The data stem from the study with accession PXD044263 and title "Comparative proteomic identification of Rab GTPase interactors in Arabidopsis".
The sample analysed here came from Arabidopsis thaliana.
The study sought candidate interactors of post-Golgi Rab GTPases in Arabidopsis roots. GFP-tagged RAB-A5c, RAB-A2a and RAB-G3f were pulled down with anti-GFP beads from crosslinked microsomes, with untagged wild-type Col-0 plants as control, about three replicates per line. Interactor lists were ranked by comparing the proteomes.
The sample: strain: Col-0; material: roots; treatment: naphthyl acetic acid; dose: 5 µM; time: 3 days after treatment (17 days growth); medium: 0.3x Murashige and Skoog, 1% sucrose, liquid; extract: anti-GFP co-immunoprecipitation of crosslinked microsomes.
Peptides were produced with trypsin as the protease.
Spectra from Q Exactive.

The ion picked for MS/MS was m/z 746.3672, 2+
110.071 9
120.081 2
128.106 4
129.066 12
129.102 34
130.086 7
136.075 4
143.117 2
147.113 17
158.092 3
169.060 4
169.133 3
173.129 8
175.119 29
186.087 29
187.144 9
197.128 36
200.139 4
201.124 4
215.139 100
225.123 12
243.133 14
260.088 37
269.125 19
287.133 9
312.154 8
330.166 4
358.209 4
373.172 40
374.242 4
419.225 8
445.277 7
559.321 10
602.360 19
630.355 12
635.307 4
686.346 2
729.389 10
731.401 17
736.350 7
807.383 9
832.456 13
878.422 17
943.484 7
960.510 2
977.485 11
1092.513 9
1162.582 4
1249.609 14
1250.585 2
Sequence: GQTIDVAATSESNAK
Estimated probability: 99%
Other contenders: none
PTMs: none
Chemical formula: C60H102N18O26
Calculated mass: 1490.7213 Da
Share of listed intensity explained: 32%
Termini: one end was not made by the enzyme
Explained peaks: 147.113: y1, 419.225: y4, 635.307: y6, 736.350: y7, 807.383: y8, 878.422: y9, 977.485: y10, 1092.513: y11, 186.087: b2, 287.133: b3, 129.102: y1-H2O, 130.086: y1-NH3, 200.139: y2-H2O, 201.124: y2-NH3, 169.060: b2-NH3, 269.125: b3-H2O, 158.092: a2, 312.154: internal TID-H2O, 330.166: internal TID